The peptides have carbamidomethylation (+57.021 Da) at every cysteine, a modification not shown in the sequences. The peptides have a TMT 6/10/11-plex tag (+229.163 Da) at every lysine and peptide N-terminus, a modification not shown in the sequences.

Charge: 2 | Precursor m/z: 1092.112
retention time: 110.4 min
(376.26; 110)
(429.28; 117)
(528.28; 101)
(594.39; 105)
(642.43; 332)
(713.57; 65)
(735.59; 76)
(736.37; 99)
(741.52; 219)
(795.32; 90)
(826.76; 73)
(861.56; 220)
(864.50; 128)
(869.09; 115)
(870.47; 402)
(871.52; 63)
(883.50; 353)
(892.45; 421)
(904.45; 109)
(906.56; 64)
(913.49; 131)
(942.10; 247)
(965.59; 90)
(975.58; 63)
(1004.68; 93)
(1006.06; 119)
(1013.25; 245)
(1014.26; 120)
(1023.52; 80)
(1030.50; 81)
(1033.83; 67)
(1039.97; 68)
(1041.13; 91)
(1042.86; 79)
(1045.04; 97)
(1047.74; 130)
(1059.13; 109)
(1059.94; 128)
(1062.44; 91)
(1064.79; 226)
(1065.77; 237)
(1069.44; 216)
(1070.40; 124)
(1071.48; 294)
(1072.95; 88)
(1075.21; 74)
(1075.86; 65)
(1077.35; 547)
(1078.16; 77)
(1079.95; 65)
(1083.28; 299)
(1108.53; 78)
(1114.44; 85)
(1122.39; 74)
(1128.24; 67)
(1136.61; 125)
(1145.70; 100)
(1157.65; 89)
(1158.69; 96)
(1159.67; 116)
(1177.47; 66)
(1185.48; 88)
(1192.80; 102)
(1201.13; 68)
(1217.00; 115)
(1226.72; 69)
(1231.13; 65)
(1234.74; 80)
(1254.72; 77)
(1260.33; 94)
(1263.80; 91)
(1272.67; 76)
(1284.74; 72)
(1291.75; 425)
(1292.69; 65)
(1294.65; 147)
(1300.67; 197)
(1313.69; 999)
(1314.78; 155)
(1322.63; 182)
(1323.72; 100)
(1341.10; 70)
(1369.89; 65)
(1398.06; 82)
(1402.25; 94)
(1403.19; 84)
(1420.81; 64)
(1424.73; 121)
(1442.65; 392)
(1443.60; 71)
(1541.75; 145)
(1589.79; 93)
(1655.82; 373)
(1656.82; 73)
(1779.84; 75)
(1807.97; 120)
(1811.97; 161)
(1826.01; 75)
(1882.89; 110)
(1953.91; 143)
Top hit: no reliable match
Measured neutral mass: 2182.209 Da

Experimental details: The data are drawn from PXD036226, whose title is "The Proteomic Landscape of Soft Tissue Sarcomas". The sample was prepared from Homo sapiens. Sample details: material: formalin-fixed paraffin-embedded tumour tissue; clinical group: soft tissue sarcoma; mixed: 10 sarcoma patient samples plus pooled reference; fraction: high-pH fraction 04. Peptides were generated by digestion with trypsin. Spectra from Orbitrap Fusion Lumos, fragmentation method CID. Low-resolution MS/MS; allow 0.5 m/z on fragment masses.